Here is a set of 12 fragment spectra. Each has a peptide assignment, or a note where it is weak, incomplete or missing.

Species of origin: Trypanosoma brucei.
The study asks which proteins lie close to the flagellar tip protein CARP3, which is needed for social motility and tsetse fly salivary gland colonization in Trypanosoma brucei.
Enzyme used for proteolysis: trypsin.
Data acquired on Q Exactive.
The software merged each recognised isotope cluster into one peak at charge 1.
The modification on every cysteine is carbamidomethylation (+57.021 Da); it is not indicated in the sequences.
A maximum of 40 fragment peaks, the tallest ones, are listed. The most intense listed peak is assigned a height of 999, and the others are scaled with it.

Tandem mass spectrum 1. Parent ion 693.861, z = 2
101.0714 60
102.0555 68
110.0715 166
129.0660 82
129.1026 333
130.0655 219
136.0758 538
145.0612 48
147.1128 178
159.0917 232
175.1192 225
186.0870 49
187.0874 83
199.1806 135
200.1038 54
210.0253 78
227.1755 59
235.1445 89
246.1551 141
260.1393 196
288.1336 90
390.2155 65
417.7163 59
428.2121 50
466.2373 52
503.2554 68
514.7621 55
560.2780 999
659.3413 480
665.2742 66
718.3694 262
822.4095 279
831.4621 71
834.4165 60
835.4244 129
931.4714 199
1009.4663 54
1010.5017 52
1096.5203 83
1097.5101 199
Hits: no confident match

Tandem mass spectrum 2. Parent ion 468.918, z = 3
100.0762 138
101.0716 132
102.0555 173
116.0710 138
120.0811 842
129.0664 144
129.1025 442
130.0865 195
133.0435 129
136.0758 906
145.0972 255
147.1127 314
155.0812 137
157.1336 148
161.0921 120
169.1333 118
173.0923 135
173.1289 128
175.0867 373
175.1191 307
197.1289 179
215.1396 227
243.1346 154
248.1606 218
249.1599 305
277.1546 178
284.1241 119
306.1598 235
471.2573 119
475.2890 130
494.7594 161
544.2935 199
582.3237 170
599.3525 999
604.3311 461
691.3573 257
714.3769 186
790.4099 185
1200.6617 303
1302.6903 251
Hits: none found

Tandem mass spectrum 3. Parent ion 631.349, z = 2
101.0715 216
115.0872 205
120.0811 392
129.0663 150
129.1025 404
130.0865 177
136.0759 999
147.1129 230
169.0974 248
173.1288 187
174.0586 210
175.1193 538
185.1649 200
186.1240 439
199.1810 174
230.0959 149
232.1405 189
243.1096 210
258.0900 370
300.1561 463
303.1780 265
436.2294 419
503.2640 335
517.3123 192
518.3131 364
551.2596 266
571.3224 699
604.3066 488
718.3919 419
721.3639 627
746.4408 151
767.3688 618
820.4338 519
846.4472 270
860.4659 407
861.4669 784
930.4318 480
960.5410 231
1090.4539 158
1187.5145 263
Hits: unidentified

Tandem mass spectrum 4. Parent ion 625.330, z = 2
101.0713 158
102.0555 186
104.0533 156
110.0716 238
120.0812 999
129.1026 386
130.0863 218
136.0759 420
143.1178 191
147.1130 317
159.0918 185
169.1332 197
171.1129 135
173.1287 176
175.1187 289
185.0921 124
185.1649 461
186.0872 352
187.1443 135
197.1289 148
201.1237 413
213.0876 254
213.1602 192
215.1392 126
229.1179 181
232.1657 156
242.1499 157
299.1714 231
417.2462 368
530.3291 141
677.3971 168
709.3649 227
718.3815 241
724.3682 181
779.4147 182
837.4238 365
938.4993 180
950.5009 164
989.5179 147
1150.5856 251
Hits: {"VPDTLVSM(ox)IMK": "50%", "VPDTLVSMIM(ox)K": "30%", "none of these": "20%"}
Too few site-determining ions to place the modification firmly.
Assigned peaks for the first candidate: 129.1026 y1-H2O, 147.1130 y1, 1150.5856 y10, 130.0863 y1-NH3, 169.1332 a2, 724.3682 y6, 938.4993 y8, 104.0533 immonium M, 197.1289 b2

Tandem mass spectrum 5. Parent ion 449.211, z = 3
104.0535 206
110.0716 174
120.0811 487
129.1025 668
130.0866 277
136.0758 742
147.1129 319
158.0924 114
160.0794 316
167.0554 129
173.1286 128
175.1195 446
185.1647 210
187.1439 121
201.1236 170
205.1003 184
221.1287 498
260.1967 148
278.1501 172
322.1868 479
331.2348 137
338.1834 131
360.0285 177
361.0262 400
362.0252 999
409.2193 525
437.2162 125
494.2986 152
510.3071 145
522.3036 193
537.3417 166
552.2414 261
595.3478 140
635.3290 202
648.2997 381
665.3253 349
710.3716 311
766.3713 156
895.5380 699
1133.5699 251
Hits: no confident match

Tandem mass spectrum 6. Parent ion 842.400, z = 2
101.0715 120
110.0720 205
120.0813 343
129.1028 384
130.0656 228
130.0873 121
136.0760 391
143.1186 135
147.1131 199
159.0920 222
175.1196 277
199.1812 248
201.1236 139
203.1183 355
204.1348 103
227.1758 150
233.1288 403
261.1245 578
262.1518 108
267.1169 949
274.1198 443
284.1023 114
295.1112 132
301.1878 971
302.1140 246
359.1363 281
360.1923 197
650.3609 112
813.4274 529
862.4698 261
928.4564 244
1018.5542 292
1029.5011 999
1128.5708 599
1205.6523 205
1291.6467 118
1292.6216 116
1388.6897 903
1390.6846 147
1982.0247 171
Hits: not identified

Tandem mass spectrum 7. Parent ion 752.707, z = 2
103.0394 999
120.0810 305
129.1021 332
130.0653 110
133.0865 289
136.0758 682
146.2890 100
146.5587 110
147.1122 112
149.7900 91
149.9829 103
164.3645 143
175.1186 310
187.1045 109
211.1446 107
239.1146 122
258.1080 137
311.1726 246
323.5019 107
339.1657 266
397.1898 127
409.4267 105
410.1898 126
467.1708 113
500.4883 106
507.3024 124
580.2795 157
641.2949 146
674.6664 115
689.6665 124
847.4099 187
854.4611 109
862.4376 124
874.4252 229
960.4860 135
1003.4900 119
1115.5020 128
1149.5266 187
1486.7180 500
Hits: not identified

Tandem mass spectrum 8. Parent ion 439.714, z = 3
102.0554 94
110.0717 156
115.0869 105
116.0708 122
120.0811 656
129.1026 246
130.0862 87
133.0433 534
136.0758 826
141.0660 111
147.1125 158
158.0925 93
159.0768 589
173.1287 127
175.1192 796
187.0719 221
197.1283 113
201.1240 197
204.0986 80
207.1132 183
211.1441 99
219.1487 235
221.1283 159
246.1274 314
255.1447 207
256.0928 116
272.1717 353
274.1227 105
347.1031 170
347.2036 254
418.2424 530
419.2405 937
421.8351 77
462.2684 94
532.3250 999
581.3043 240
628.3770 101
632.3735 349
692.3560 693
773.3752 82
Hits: unknown

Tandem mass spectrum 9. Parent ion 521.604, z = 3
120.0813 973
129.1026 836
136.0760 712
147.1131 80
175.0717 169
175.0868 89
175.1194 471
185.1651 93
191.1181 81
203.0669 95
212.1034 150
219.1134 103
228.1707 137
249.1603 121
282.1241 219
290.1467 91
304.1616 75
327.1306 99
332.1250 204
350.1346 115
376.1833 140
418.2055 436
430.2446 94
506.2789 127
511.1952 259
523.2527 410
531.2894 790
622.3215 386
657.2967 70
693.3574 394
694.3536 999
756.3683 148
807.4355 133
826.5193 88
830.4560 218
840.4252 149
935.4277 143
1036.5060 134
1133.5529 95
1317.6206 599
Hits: unknown

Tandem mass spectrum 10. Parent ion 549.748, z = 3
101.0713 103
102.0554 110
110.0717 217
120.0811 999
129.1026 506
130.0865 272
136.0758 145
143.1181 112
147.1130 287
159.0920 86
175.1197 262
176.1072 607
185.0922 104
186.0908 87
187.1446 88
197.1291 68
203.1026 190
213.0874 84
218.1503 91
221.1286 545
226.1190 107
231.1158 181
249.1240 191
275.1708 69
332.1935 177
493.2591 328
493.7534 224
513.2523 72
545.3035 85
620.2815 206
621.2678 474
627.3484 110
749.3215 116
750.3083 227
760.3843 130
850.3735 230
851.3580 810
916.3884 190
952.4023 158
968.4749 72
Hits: unidentified

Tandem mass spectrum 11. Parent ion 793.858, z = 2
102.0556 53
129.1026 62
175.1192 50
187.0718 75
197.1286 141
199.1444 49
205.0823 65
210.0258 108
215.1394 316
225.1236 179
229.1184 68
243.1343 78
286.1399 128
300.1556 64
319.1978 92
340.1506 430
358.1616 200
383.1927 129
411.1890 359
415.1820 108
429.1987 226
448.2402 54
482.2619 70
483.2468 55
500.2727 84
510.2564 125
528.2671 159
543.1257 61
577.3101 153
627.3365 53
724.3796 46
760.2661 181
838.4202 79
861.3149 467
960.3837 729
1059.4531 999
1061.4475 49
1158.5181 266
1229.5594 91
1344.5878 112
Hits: no reliable match

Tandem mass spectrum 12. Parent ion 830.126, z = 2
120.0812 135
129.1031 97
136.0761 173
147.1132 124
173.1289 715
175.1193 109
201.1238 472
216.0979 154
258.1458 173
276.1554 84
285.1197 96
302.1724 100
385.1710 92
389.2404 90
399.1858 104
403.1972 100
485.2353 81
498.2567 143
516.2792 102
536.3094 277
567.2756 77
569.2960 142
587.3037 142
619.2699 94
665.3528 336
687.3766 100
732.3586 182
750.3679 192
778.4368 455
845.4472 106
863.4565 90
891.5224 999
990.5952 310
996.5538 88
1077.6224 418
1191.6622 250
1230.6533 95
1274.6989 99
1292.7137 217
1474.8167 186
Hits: no reliable match